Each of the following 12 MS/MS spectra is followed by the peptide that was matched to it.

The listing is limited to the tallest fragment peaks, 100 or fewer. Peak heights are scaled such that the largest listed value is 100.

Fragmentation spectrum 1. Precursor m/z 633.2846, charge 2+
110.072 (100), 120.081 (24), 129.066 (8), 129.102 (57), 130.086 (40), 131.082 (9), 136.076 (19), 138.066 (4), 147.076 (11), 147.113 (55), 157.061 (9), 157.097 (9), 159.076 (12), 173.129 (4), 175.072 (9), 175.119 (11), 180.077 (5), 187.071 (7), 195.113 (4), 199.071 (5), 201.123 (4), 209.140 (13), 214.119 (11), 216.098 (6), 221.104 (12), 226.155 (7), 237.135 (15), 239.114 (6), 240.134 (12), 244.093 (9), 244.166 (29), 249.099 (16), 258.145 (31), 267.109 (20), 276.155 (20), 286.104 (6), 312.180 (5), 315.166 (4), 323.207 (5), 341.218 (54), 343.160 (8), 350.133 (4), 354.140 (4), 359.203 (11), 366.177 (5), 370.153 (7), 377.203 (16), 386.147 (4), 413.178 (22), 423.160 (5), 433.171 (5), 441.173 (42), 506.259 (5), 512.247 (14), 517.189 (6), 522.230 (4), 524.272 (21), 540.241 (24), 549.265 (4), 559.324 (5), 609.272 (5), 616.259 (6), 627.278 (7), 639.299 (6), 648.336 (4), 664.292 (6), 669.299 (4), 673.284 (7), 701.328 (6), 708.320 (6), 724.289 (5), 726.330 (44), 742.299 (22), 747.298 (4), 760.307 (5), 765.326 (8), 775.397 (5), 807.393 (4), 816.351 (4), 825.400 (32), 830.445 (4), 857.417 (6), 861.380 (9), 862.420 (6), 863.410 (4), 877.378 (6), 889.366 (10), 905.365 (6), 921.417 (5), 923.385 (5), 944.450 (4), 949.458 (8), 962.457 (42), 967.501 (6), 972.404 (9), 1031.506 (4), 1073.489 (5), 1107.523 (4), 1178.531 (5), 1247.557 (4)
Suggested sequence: SSEHVSDFTEK
Confidence: 0.99
Other contenders: n/a
Interpreted peaks:
- immonium H, 110.072
- immonium F, 120.081
- y1-H2O, 129.102
- y1-NH3, 130.086
- a2, 147.076
- y1, 147.113
- b2-H2O, 157.061
- b2, 175.072
- int HV-CO, 209.140
- int HV, 237.135
- int EH-CO, 239.114
- int EH-H2O, 249.099
- y2-H2O, 258.145
- int EH, 267.109
- y2, 276.155
- b3-H2O, 286.104
- int SDF, 350.133
- int SEH, 354.140
- int EHV, 366.177
- y3, 377.203
- a4, 413.178
- b4-H2O, 423.160
- b4, 441.173
- y4-H2O, 506.259
- a5, 512.247
- b5-H2O, 522.230
- y4, 524.272
- b5, 540.241
- b6, 627.278
- y5, 639.299
- y6-H2O, 708.320
- b7-H2O, 724.289
- y6, 726.330
- b7, 742.299
- y7-H2O, 807.393
- y7, 825.400
- b8, 889.366
- y8-H2O, 944.450
- y8, 962.457
- b9-H2O, 972.404
- y9-H2O, 1073.489
- y10, 1178.531

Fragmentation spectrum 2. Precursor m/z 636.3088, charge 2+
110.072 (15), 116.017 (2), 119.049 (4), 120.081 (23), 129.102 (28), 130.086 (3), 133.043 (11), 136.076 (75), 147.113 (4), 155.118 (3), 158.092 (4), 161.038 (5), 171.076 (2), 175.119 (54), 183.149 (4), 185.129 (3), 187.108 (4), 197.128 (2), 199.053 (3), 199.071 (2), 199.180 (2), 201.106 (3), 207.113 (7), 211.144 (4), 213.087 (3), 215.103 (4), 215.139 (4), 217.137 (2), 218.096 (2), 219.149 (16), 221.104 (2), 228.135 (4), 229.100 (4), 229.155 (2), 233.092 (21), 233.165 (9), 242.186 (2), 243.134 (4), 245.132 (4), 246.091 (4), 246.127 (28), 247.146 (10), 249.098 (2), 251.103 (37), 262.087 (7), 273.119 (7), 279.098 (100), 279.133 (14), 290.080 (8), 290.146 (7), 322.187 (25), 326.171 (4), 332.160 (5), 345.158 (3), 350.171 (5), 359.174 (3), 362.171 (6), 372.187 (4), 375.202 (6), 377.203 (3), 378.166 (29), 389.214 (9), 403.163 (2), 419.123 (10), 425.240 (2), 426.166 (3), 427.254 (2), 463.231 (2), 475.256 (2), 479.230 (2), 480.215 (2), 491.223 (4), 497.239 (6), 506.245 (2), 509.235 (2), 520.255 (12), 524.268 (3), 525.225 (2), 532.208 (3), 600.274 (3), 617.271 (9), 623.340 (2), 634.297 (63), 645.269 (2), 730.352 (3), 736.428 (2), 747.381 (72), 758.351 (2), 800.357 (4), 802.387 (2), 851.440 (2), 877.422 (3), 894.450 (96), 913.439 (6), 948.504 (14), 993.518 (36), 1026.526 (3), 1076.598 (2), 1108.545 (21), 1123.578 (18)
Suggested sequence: YDVFINMVDR
Confidence: 0.99
Other contenders: n/a
Interpreted peaks:
- immonium F, 120.081
- immonium Y, 136.076
- y1-NH3, 158.092
- y1, 175.119
- int DV-CO, 187.108
- int DV, 215.103
- int NM-CO, 218.096
- int VF-CO, 219.149
- int IN, 228.135
- int NM, 246.091
- int VF, 247.146
- a2, 251.103
- y2-NH3, 273.119
- b2, 279.098
- y2, 290.146
- int NMV, 345.158
- a3, 350.171
- int INM, 359.174
- int DVF, 362.171
- y3-NH3, 372.187
- int FIN, 375.202
- b3, 378.166
- y3, 389.214
- int DVFI, 475.256
- int FINM, 506.245
- y4, 520.255
- y5-NH3, 617.271
- y5, 634.297
- y6-NH3, 730.352
- y6, 747.381
- y7-NH3, 877.422
- y7, 894.450
- y8, 993.518
- y9, 1108.545

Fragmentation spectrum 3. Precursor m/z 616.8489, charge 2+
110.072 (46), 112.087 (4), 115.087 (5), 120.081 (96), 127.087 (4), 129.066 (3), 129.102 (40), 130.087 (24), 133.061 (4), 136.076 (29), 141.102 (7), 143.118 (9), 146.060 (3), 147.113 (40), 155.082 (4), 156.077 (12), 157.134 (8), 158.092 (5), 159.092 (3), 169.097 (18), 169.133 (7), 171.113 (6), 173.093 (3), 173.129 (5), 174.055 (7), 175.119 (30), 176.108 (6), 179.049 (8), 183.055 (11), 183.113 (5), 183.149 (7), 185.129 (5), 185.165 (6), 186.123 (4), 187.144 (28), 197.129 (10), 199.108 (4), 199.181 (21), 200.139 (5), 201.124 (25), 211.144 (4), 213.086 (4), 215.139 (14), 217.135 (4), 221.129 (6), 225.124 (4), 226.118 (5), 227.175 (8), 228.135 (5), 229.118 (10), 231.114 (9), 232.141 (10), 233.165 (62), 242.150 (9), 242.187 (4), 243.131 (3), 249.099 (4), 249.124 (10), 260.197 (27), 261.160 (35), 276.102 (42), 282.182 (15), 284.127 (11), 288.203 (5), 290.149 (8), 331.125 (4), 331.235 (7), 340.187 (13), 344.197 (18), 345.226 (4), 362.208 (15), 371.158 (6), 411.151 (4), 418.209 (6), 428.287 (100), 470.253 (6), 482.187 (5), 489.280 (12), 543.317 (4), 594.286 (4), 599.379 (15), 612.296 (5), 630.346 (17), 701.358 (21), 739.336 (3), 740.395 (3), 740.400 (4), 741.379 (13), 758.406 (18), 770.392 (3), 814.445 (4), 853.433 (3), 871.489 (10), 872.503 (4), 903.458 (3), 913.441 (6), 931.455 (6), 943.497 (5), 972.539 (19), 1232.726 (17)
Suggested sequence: LFTLQSDPAIK
Confidence: 0.99
Other contenders: n/a
Interpreted peaks:
- immonium F, 120.081
- y1-H2O, 129.102
- y1-NH3, 130.087
- y1, 147.113
- a2, 233.165
- y2-H2O, 242.187
- y2, 260.197
- b2, 261.160
- int PAI, 282.182
- int QSD, 331.125
- y3, 331.235
- b3-H2O, 344.197
- b3, 362.208
- int SDPA, 371.158
- y4, 428.287
- y5, 543.317
- y6, 630.346
- y7-H2O, 740.395
- y7-NH3, 741.379
- y7, 758.406
- y8, 871.489
- y9, 972.539

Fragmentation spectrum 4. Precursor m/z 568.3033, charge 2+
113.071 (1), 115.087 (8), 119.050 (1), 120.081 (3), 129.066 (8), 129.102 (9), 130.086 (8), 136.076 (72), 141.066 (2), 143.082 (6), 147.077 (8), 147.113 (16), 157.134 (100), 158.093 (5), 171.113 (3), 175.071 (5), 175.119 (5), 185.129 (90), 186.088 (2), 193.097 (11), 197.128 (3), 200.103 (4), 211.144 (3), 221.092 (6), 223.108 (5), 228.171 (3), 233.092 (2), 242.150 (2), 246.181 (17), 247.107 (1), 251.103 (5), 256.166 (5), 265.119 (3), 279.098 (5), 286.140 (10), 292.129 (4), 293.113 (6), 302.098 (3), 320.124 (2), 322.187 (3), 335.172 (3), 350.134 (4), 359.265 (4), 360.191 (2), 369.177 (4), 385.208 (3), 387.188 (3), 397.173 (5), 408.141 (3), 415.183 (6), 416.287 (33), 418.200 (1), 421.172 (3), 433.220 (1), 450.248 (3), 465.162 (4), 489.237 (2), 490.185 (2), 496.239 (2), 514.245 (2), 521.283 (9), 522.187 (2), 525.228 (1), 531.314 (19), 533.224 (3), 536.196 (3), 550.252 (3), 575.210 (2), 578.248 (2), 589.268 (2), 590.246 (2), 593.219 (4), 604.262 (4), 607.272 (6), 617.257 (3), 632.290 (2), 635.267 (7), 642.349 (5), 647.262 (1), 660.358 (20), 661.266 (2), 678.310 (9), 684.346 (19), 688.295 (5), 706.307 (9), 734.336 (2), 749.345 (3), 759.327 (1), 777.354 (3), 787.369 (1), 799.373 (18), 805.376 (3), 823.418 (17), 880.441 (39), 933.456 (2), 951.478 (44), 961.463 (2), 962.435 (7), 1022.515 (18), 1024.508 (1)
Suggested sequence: LAAGYEDGLVK
Confidence: 0.99
Other contenders: n/a
Interpreted peaks:
- int AA-CO, 115.087
- int AG, 129.066
- y1-H2O, 129.102
- y1-NH3, 130.086
- immonium Y, 136.076
- int AA, 143.082
- y1, 147.113
- a2, 157.134
- int GL, 171.113
- b2, 185.129
- int GY-CO, 193.097
- int AAG, 200.103
- int GY, 221.092
- a3, 228.171
- y2, 246.181
- b3, 256.166
- int YE-CO, 265.119
- int DGL, 286.140
- int AGY, 292.129
- int YE, 293.113
- int EDG, 302.098
- int GYE, 350.134
- y3, 359.265
- int DGLV, 385.208
- int YED, 408.141
- int EDGL, 415.183
- y4, 416.287
- int AGYE, 421.172
- int GYED, 465.162
- y5, 531.314
- y6-H2O, 642.349
- y6, 660.358
- b8-H2O, 759.327
- y7, 823.418
- y8, 880.441
- y9, 951.478
- y10, 1022.515

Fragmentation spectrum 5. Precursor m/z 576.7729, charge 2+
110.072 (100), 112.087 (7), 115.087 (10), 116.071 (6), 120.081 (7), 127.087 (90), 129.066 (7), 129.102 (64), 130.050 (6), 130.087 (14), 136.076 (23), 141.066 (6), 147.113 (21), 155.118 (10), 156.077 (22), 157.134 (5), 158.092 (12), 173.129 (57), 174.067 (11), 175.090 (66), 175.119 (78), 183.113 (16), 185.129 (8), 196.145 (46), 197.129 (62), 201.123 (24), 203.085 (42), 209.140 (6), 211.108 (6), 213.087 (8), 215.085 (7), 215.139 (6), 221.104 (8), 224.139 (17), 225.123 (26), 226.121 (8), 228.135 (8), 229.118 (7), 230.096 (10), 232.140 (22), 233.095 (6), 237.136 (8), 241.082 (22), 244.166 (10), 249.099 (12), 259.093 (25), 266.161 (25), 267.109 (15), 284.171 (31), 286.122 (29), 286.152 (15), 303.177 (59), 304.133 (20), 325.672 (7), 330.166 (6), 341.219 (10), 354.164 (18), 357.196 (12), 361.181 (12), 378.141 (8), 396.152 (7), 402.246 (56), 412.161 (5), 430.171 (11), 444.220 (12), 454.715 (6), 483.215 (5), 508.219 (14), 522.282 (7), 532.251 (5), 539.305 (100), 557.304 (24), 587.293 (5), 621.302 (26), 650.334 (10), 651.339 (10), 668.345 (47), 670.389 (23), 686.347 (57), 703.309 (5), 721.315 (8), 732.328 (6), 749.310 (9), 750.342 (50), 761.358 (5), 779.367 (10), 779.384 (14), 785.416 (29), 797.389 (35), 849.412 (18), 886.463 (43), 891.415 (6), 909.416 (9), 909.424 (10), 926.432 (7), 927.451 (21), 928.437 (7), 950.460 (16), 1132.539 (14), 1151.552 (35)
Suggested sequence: AMTVEIM(+15.99)EGR
Confidence: 0.99
Other contenders: n/a
Interpreted peaks:
- immonium R-NH3, 112.087
- y1-NH3, 158.092
- a2, 175.090
- y1, 175.119
- b2, 203.085
- y2, 232.140
- b3-H2O, 286.122
- b3, 304.133
- y3, 361.181
- y4-CH4SO, 444.220
- y4, 508.219
- y5-CH4SO, 557.304
- y5, 621.302
- y6-CH4SO, 686.347
- y6-H2O, 732.328
- y6, 750.342
- y7-CH4SO, 785.416
- y7, 849.412
- y8-CH4SO, 886.463
- y8, 950.460

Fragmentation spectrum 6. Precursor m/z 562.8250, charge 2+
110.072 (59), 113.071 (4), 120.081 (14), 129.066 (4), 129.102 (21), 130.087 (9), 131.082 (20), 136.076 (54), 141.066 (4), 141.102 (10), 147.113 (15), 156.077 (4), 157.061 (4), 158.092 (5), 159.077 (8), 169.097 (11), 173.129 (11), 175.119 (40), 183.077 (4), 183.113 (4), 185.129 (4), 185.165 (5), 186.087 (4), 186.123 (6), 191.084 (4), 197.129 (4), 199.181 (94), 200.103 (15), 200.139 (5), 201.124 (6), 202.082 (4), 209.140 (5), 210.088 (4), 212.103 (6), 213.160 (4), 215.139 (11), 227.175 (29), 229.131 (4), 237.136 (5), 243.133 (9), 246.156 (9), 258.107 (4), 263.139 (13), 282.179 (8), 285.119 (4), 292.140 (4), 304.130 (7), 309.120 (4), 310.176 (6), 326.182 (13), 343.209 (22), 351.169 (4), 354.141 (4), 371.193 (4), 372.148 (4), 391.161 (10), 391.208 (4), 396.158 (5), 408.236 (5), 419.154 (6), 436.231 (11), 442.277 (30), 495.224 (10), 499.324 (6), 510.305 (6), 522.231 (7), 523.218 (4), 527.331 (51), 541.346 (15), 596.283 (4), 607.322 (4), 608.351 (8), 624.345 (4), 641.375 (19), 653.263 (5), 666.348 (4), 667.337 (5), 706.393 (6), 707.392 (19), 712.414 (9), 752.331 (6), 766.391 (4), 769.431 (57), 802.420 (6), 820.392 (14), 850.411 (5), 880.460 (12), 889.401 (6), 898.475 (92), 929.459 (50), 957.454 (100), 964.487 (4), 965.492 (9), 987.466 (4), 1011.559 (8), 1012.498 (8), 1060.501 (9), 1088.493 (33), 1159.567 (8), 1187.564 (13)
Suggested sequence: LLEGANPAIAR
Confidence: 0.99
Other contenders: n/a
Interpreted peaks:
- y1-NH3, 158.092
- y1, 175.119
- a2, 199.181
- b2, 227.175
- y2-NH3, 229.131
- y2, 246.156
- int EGA, 258.107
- int PAI, 282.179
- int LEGA, 371.193
- y5-NH3, 510.305
- y5, 527.331
- y6-NH3, 624.345
- y6, 641.375
- y7, 712.414
- y8, 769.431
- y9-H2O, 880.460
- y9, 898.475
- y10, 1011.559

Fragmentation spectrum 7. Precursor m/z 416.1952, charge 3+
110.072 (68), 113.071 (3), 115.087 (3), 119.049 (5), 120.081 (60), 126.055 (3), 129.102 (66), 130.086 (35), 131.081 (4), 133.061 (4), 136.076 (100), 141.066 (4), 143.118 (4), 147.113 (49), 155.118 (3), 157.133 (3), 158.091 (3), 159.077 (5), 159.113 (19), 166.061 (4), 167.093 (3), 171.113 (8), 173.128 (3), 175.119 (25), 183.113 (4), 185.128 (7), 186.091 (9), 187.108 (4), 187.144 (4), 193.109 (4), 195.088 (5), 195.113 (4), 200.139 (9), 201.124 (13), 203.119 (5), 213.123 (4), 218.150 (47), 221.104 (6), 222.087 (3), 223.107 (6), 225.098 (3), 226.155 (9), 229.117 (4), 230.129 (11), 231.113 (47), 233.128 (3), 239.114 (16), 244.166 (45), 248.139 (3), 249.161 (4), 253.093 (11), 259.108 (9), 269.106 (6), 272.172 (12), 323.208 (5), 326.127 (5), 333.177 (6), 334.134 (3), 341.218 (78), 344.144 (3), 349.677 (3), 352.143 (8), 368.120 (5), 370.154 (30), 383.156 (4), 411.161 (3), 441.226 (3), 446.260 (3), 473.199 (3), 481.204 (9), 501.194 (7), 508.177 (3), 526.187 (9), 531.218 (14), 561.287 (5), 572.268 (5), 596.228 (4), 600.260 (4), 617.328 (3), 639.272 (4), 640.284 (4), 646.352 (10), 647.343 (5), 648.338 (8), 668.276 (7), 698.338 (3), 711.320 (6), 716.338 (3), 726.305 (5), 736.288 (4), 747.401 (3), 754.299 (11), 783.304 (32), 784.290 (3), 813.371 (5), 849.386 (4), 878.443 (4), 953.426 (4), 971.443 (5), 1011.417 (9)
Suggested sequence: QFGTDHDIDAK
Confidence: 0.99
Other contenders: n/a
Interpreted peaks:
- immonium H, 110.072
- immonium F, 120.081
- y1-H2O, 129.102
- y1-NH3, 130.086
- y1, 147.113
- y3++, 167.093
- y2-H2O, 200.139
- y2-NH3, 201.124
- y2, 218.150
- a2, 248.139
- b2-NH3, 259.108
- y3, 333.177
- int DID, 344.144
- y6++, 349.677
- int DHD, 368.120
- int GTDH, 411.161
- y4, 446.260
- int DHDI, 481.204
- b5-H2O, 531.218
- y5, 561.287
- b6-H2O, 668.276
- b7-H2O, 783.304
- b7-NH3, 784.290
- y7, 813.371
- y9-H2O, 953.426
- y9, 971.443
- b9-H2O, 1011.417

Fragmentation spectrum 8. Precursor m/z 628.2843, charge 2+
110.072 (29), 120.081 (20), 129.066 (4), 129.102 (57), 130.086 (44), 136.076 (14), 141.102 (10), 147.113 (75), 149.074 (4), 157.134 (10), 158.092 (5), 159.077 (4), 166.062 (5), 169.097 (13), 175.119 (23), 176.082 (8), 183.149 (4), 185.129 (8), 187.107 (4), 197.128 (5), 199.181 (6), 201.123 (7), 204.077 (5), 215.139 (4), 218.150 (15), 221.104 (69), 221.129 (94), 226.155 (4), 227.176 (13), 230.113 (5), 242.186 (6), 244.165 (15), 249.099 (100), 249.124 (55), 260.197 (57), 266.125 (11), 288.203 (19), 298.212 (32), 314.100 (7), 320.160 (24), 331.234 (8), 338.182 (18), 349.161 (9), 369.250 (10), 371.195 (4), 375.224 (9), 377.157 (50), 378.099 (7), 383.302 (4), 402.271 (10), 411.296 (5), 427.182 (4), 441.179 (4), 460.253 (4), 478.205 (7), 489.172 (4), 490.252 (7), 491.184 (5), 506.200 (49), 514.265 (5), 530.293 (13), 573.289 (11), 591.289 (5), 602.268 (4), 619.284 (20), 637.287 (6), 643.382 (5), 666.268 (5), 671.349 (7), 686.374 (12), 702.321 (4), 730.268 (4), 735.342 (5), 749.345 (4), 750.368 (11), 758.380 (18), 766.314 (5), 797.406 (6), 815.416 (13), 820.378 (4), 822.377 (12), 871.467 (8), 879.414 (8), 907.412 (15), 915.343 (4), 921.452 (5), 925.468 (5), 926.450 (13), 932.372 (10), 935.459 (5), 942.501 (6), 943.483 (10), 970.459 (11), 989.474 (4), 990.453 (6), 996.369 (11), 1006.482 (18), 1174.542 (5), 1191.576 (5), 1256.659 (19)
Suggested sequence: (-17.03)-QHQELM(+15.99)DDIK
Confidence: 0.99
Other contenders: n/a
Interpreted peaks:
- immonium H, 110.072
- y1-H2O, 129.102
- y1-NH3, 130.086
- y1, 147.113
- a2, 221.104
- y2-H2O, 242.186
- b2, 249.099
- y2, 260.197
- a3, 349.161
- int QEL, 371.195
- y3, 375.224
- b3, 377.157
- int M(+15.99)DD, 378.099
- b7++, 441.179
- a4, 478.205
- b4-NH3, 489.172
- y4, 490.252
- int LM(+15.99)DD, 491.184
- b4, 506.200
- y5-CH4SO, 573.289
- a5, 591.289
- b5, 619.284
- y5, 637.287
- y6-CH4SO, 686.374
- b6-CH4SO, 702.321
- y6, 750.368
- b6, 766.314
- y7-CH4SO, 815.416
- y7, 879.414
- b8-CH4SO, 932.372
- y8-NH3, 990.453
- b8, 996.369

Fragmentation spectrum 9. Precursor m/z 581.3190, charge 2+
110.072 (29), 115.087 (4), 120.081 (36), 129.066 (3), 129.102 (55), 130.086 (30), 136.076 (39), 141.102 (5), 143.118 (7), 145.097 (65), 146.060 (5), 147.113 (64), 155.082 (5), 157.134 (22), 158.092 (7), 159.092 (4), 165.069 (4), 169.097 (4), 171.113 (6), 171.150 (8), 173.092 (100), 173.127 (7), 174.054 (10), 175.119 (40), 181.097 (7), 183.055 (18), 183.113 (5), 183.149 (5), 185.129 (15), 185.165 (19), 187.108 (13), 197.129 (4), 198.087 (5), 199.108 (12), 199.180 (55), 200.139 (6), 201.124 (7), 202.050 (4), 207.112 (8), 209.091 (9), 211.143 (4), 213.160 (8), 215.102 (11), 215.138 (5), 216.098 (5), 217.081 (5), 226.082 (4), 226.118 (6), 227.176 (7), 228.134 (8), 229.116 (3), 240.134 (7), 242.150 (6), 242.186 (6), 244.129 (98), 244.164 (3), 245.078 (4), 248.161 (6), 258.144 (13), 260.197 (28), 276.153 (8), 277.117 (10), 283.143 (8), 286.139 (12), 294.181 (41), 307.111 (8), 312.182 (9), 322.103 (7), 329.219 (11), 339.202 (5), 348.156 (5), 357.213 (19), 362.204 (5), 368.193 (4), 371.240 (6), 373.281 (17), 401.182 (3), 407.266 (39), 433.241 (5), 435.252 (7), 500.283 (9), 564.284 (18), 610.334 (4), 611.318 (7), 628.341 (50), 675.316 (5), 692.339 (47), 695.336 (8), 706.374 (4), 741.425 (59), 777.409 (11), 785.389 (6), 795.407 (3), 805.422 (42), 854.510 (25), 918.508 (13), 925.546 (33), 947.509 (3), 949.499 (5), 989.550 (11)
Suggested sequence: TAALIQEM(+15.99)LR
Confidence: 0.99
Other contenders: n/a
Interpreted peaks:
- a2, 145.097
- b2-H2O, 155.082
- y1-NH3, 158.092
- b2, 173.092
- y1, 175.119
- b3-H2O, 226.118
- b3, 244.129
- a4, 329.219
- b4-H2O, 339.202
- b4, 357.213
- y3-CH4SO, 371.240
- y4-CH4SO, 500.283
- y4, 564.284
- y5-CH4SO, 628.341
- y5-NH3, 675.316
- y5, 692.339
- y6-CH4SO, 741.425
- y6, 805.422
- y7-CH4SO, 854.510
- y7, 918.508
- y8-CH4SO, 925.546
- y8, 989.550

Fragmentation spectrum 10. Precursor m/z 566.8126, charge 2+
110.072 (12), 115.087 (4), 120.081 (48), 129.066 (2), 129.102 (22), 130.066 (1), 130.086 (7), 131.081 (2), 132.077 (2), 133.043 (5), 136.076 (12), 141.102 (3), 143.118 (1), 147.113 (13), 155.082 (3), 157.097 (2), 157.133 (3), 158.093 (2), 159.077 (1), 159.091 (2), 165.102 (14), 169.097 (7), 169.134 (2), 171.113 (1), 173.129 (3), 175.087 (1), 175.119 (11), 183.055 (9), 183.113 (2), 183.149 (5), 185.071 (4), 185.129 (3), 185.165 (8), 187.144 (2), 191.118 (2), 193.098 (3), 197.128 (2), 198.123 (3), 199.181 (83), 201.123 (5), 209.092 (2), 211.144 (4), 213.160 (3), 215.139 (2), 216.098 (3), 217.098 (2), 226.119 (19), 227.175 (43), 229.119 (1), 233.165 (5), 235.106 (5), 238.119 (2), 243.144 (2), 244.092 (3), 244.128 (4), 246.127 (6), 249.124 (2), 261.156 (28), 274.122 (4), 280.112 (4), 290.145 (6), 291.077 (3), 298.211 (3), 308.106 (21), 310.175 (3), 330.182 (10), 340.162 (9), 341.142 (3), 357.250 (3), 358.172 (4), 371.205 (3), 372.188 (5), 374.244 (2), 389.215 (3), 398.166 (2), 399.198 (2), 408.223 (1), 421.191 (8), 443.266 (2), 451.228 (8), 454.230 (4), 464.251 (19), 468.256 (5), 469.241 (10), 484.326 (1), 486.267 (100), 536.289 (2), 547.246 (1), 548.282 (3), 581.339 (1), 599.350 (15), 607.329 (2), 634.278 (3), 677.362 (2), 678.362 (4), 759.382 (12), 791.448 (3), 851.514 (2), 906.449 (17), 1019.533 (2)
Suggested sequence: LLFC(+57.02)IPQNK
Confidence: 0.99
Other contenders: n/a
Interpreted peaks:
- immonium F, 120.081
- y1-H2O, 129.102
- y1-NH3, 130.086
- immonium C(cam), 133.043
- y1, 147.113
- int IP-CO, 183.149
- int PQ-CO, 198.123
- a2, 199.181
- int IP, 211.144
- int PQ, 226.119
- b2, 227.175
- y2-H2O, 243.144
- y2-NH3, 244.128
- int C(+57.02)I-CO, 246.127
- y2, 261.156
- int C(+57.02)I, 274.122
- int FC(+57.02)-CO, 280.112
- int FC(+57.02), 308.106
- int PQN, 340.162
- y3-H2O, 371.205
- y3-NH3, 372.188
- b3, 374.244
- y3, 389.215
- int LFC(+57.02), 421.191
- y4-H2O, 468.256
- y4-NH3, 469.241
- y4, 486.267
- y5, 599.350
- y6, 759.382
- y7, 906.449
- y8, 1019.533

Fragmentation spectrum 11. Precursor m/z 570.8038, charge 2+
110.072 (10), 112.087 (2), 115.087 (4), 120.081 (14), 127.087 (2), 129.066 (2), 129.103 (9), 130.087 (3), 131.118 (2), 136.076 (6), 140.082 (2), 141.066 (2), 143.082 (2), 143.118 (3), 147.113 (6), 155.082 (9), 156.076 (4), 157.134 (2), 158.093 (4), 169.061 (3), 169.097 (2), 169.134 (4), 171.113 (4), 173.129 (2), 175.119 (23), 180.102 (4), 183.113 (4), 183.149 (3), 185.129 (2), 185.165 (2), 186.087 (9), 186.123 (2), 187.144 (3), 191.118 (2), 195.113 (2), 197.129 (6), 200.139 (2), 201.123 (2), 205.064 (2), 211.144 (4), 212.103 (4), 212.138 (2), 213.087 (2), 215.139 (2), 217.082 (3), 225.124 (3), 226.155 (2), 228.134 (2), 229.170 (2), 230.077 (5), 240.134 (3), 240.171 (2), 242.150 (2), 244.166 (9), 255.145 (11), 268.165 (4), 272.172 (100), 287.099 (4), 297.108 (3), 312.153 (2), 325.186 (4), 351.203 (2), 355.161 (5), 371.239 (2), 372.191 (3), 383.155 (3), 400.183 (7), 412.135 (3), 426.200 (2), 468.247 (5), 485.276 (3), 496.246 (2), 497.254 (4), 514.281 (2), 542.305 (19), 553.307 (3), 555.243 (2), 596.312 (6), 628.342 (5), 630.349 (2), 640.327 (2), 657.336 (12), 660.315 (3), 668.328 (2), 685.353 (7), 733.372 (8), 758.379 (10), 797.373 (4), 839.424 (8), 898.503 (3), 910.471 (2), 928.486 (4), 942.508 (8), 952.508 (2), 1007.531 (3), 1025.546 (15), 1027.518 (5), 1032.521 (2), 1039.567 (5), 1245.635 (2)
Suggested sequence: IGDNLQIDPR
Confidence: 0.99
Other contenders: n/a
Interpreted peaks:
- immonium R-NH3, 112.087
- a2, 143.118
- y1-NH3, 158.093
- b2, 171.113
- y1, 175.119
- y2-NH3, 255.145
- y2, 272.172
- int GDN, 287.099
- a4, 372.191
- b4-NH3, 383.155
- b4, 400.183
- y5, 628.342
- y9, 1027.518

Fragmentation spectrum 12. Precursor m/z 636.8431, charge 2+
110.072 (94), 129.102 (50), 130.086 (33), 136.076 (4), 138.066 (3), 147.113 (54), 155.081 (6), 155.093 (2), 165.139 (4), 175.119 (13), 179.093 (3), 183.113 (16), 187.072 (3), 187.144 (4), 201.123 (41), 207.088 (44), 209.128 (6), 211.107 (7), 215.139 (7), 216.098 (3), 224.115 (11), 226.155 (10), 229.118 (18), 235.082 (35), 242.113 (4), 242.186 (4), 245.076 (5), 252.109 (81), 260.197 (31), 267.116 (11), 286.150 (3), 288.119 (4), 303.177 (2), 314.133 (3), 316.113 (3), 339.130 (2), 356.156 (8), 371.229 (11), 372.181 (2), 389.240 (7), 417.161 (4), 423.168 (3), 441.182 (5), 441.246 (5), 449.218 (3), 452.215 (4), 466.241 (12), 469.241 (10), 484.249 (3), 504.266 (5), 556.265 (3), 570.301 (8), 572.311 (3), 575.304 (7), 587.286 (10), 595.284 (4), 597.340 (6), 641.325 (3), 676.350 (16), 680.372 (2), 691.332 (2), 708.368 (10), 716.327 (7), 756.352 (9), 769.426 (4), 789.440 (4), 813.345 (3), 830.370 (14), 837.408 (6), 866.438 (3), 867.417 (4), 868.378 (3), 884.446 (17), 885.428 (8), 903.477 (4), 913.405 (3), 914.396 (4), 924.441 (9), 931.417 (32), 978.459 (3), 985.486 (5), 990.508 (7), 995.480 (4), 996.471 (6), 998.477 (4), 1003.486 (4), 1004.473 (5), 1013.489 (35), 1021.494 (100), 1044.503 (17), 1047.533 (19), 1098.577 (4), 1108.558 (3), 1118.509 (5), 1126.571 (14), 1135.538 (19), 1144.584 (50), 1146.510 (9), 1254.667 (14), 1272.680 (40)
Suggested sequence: KPGSNITADEIK
Confidence: 0.99
Other contenders: n/a
Interpreted peaks:
- y1-H2O, 129.102
- y1-NH3, 130.086
- y1, 147.113
- b2-NH3, 209.128
- b2, 226.155
- int PGS, 242.113
- y2-H2O, 242.186
- y2, 260.197
- int TAD, 288.119
- int ADE, 316.113
- int PGSN, 356.156
- y3-H2O, 371.229
- y3, 389.240
- int TADE, 417.161
- b5-H2O, 466.241
- int PGSNI, 469.241
- b5, 484.249
- y4, 504.266
- y5, 575.304
- b6, 597.340
- y6, 676.350
- b7-H2O, 680.372
- b8, 769.426
- y7, 789.440
- b9-H2O, 866.438
- b9-NH3, 867.417
- b9, 884.446
- y8, 903.477
- y9, 990.508
- b10-H2O, 995.480
- b10-NH3, 996.471
- b10, 1013.489
- y10, 1047.533
- a11, 1098.577
- b11-H2O, 1108.558
- b11, 1126.571
- y11, 1144.584
- prec, 1272.680

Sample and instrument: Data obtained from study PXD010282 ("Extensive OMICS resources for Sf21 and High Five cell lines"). Organisms in this study: Spodoptera frugiperda and Trichoplusia ni. Proteolysis was carried out with trypsin. The peak lists were processed by MaxQuant, which moves fragments of known charge to their 1+ m/z.